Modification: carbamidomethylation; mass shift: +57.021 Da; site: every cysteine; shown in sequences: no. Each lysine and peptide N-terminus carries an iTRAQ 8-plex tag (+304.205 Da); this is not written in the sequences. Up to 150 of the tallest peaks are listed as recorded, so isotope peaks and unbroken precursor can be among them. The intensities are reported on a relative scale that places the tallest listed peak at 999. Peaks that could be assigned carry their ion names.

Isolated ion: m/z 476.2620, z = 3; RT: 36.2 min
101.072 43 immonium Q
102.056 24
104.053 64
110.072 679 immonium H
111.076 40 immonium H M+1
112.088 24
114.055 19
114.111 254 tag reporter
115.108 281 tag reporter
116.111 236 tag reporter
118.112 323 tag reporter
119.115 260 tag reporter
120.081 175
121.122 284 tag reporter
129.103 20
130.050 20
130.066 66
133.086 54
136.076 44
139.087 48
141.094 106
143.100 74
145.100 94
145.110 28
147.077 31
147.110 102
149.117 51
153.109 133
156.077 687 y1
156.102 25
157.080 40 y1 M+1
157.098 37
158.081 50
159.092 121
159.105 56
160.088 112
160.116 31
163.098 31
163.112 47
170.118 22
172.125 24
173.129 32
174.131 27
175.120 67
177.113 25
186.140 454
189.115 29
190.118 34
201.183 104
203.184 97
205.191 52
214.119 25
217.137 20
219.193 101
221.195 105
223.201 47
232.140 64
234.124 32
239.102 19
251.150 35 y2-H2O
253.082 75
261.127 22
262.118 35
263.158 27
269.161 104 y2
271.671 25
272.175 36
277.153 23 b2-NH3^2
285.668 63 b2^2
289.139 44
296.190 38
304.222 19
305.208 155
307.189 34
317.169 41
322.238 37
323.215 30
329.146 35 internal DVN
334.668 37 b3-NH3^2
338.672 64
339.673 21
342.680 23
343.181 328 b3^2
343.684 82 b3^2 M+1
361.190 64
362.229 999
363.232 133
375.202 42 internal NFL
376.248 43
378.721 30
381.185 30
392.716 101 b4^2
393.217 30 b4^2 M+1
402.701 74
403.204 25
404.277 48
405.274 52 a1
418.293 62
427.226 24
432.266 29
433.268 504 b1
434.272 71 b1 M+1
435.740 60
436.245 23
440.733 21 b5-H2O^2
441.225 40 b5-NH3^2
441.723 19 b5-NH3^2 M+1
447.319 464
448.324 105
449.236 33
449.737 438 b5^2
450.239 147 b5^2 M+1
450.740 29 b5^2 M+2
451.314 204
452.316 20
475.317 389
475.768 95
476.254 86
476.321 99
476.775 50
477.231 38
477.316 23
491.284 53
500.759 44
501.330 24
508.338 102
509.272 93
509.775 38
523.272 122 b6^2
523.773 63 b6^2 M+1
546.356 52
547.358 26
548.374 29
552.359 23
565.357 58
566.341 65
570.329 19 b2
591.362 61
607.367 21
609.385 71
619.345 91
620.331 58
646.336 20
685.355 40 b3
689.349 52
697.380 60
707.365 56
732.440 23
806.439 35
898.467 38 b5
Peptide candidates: {"QHDVNFLLH": 0.99}
Modifications: only the fixed ones
Calculated monoisotopic mass: 1425.7672 Da
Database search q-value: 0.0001
Precursor neutral mass: 1425.764 Da
Stretches of unproven order: none

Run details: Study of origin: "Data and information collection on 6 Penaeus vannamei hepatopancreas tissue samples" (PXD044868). In terms of species, the sample is from Penaeus vannamei. Experimental condition: material: hepatopancreas; treatment: white spot syndrome virus infection; time: 12 h post infection. The protease used was trypsin. The measurements were made on Q Exactive HF.